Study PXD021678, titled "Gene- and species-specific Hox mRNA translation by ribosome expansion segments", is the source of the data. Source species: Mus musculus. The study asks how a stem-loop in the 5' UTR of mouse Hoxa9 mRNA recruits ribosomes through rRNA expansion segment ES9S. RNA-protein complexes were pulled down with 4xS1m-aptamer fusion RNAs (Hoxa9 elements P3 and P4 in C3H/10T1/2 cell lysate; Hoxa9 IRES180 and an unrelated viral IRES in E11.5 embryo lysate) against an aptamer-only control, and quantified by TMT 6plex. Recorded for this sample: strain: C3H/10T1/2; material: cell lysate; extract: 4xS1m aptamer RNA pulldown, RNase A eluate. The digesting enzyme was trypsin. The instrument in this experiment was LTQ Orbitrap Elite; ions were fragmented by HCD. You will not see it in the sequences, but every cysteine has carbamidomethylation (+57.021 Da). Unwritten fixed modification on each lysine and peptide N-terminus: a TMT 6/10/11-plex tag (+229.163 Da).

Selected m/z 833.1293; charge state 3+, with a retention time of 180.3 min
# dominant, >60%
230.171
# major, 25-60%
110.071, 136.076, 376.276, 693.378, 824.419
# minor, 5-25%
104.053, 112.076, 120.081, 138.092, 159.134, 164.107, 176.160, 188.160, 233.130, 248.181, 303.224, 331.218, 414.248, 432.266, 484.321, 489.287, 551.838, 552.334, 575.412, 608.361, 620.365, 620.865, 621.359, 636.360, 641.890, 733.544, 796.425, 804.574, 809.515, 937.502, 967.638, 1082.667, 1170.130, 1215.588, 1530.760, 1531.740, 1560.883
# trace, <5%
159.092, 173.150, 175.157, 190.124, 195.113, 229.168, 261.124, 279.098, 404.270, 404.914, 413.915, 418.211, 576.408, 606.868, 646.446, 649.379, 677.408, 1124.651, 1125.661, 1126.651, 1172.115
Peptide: TTGFGMIYDSLDYAKK
Assignment confidence: almost certain, 99%
PTMs: only the fixed ones
Elemental formula: C106[13C]12H184N21[15N]3O32S
Backbone bonds with an ion: 13 of 15
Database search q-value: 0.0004
Protein match: Small ribosomal subunit protein eS24 (Rps24, P62849)
Protein's organism: Mus musculus
Residues the ladder does not order: Y8-D9, S10-L11
Peak identities:
* 376.276 = y1
* 733.544 = y2
* 804.574 = y3
* 967.638 = y4
* 484.321 = y4 2+
* 1082.667 = y5
* 641.890 = y7 2+
* 1560.883 = y9
* 331.218 = b1
* 432.266 = b2
* 489.287 = b3
* 636.360 = b4
* 693.378 = b5
* 824.419 = b6
* 937.502 = b7
* 1215.588 = b9
* 1530.760 = b12
* 414.248 = b2-H2O
* 303.224 = a1
* 404.270 = a2
* 608.361 = a4
* 796.425 = a6
* 279.098 = int YD
* 104.053 = M immonium
* 120.081 = F immonium
* 136.076 = Y immonium
* 230.171 = tag ion